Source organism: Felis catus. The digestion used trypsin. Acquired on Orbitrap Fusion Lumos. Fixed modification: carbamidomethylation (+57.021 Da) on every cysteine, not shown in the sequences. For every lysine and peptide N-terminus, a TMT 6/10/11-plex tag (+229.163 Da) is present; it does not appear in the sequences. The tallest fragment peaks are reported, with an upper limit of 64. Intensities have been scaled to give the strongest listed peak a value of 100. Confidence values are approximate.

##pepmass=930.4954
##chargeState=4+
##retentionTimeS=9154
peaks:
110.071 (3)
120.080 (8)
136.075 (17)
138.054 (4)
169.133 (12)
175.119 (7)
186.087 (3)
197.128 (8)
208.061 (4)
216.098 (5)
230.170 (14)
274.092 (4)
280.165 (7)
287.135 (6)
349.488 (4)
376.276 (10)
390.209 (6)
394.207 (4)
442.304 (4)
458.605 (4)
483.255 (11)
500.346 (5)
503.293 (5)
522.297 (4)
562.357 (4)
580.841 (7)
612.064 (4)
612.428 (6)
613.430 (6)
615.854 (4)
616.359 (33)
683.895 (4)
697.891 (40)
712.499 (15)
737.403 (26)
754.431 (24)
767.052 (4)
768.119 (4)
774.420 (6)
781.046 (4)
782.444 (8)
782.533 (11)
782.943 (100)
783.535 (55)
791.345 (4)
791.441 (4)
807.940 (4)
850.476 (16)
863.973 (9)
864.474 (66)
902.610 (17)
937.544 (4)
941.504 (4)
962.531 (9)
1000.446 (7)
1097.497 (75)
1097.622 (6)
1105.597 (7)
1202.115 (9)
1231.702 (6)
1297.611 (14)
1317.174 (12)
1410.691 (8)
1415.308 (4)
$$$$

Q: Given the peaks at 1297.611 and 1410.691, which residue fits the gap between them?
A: They sit 113.080 apart, and that matches leucine or isoleucine (L/I) (residue mass 113.084).

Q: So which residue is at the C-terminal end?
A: The residue is arginine (R).

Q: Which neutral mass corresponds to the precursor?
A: Take the m/z, subtract 1.00728, multiply what remains by 4, and you get 3717.952 Da.

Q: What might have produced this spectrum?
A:
#1 MKEIAEAYLGYPVTNAVITVPAYFNDSQR (0.99)

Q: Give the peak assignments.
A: 120.080 = imm(F); 136.075 = imm(Y); 169.133 = internal PV-CO; 175.119 = y1; 186.087 = internal NA; 197.128 = internal PV; 216.098 = internal TN; 230.170 = cleaved tag; 287.135 = internal TNA; 390.209 = y3; 483.255 = internal PVTNA; 580.841 = b6++; 616.359 = b7++; 697.891 = b8++; 754.431 = b9++; 782.943 = b10++; 864.474 = b11++; 962.531 = b13++; 1000.446 = y8; 1097.497 = y9; 1105.597 = b16++; 1231.702 = b7; 1297.611 = y11; 1410.691 = y12

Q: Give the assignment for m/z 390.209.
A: Identity of m/z 390.209: y3 - the last 3 residues (SQR), charge 1+.

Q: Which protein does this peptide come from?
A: Heat shock protein family A (Hsp70) member 1B (LOC105260573, A0ABI7Y0D6), residues 127 to 155.

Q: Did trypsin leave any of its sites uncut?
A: Yes: after K2 (1 in all).

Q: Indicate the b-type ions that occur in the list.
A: b6, b7, b8, b9, b10, b11, b13 and b16.